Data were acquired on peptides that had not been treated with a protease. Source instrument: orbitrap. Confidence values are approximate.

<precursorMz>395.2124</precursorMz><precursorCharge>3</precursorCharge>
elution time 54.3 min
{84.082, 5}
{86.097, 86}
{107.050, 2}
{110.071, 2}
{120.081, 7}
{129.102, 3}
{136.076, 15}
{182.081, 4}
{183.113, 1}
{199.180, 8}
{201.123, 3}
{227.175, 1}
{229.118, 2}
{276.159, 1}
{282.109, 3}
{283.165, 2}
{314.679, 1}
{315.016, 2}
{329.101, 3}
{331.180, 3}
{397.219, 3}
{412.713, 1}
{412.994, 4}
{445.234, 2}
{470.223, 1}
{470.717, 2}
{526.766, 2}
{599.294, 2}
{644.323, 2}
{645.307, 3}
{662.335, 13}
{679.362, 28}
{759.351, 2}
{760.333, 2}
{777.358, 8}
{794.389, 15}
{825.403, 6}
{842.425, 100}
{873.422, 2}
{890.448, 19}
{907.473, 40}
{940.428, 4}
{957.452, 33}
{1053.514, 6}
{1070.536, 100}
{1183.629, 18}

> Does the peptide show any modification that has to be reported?
No, none.

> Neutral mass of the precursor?
With 1.00728 as the proton mass, (m/z − 1.00728) × 3 = 1182.615 Da.

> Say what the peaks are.
y1 at 182.081, y4 at 599.294, y6 at 842.425, y7 at 957.452, y8 at 1070.536, b2 at 227.175, y6-NH3 at 825.403, y6-H2O(2+) at 412.713, y7-NH3 at 940.428, y7-H2O(2+) at 470.223, y7-NH3(2+) at 470.717, y8-NH3 at 1053.514, y8-H2O(2+) at 526.766, a2 at 199.180, int. LD-CO at 201.123, int. LD at 229.118, imm(L/I) at 86.097, imm(F) at 120.081, imm(Y) at 136.076

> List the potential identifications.
ILDSRRFNY
Certainty: confident, 99%

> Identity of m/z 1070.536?
Assignment for m/z 1070.536: y8, i.e. the last 8 residues (LDSRRFNY), charge 1+.